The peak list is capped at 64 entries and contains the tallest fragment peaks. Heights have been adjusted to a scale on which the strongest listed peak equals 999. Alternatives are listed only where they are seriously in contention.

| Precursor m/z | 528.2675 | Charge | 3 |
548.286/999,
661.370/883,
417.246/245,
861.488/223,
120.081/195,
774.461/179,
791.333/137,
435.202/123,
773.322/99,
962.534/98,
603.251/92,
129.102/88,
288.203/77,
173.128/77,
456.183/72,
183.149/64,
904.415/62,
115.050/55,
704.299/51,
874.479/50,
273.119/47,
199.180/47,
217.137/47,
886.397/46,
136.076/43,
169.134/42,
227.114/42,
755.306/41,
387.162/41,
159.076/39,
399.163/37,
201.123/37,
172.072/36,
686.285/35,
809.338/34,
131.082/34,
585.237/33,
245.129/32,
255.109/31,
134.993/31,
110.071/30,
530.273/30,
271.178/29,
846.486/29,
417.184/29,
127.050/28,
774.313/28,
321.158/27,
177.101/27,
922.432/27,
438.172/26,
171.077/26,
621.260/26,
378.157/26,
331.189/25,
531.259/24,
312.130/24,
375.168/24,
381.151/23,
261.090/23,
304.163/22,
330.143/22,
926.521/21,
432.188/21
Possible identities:
1. GGGTGSGFTSLLMERL 99%
PTMs: none; Elemental formula: C67H111N19O23S; Intensity explained: 75%; Bonds covered: 11 of 15; Measured neutral mass: 1581.781 Da; Stretches of unproven order: S6-F8, R15-L16
Explained peaks:
  115.050 b2
  120.081 Imm-F
  131.082 GT-CO internal
  159.076 GT internal
  172.072 b3
  173.128 SL-CO internal
  201.123 SL internal
  255.109 b4-H2O
  261.090 ME internal
  271.178 y2-NH3
  273.119 b4
  288.203 y2
  312.130 b5-H2O
  330.143 b5
  331.189 y5(2+)
  399.163 b6-H2O
  417.246 y3
  456.183 b7-H2O
  530.273 y4-H2O
  531.259 y4-NH3
  548.286 y4
  603.251 b8-H2O
  621.260 b8
  661.370 y5
  704.299 b9-H2O
  774.461 y6
  791.333 b10-H2O
  809.338 b10
  861.488 y7
  904.415 b11-H2O
  922.432 b11
  962.534 y8

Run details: The study covers Escherichia coli and Homo sapiens. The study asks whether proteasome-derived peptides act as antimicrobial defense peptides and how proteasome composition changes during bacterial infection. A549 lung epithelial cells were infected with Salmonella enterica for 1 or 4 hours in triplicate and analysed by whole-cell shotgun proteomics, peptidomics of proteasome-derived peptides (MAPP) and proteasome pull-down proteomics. Peptides analyzed as is, no protease digest. Recorded with HCD fragmentation (instrument: Orbitrap Exploris 480).